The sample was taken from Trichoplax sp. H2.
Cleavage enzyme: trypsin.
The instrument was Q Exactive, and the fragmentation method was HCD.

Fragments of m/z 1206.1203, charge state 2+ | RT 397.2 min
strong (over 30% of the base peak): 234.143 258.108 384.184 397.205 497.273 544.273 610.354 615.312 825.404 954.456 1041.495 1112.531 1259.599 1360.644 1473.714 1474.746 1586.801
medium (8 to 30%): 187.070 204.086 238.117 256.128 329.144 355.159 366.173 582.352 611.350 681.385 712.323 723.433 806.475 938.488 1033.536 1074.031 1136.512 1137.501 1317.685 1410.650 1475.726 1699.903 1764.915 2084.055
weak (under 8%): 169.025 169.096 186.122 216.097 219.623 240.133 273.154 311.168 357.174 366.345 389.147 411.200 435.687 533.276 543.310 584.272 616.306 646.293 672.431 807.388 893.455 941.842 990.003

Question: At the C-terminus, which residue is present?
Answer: Residue: lysine (K).

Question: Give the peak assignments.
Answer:
234.143 → y2 +SK
397.205 → y3 +Y
544.273 → y4 +F
615.312 → y5 +A
954.456 → y8 +PNQ
1041.495 → y9 +S
1112.531 → y10 +A
1259.599 → y11 +F
1360.644 → y12 +T
1473.714 → y13 +L
1586.801 → y14 +L
1699.903 → y15 +L
187.070 → b2 +AD
258.108 → b3 +A
329.144 → b4 +A
712.323 → b8
825.404 → b9 +L
938.488 → b10 +L
1033.536 → y19-17^2
807.388 → b9-18
169.096 → int. AP
216.097 → int. SQ
238.117 → int. PAS-18
240.133 → int. AAP
256.128 → int. PAS
311.168 → int. AAPA
355.159 → int. DAAP
384.184 → int. PASQ
610.354 → int. PASQLL

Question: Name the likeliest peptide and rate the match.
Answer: ADAAPASQLLLTFASPNQAFYSK
Reliability: 0.99
Also possible: none close

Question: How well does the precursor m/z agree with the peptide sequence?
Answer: Error in ppm: +3.8 (calculated m/z 1206.1157).

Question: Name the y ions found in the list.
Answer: y2, y3, y4, y5, y8, y9, y10, y11, y12, y13, y14 and y15.

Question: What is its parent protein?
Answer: ATP synthase F(1) complex subunit delta, mitochondrial (TRIADDRAFT_64074, B3S2H9, Trichoplax adhaerens), residues 26 to 48.

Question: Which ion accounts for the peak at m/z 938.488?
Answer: m/z 938.488 represents b10, namely the first 10 residues (ADAAPASQLL), charge 1+.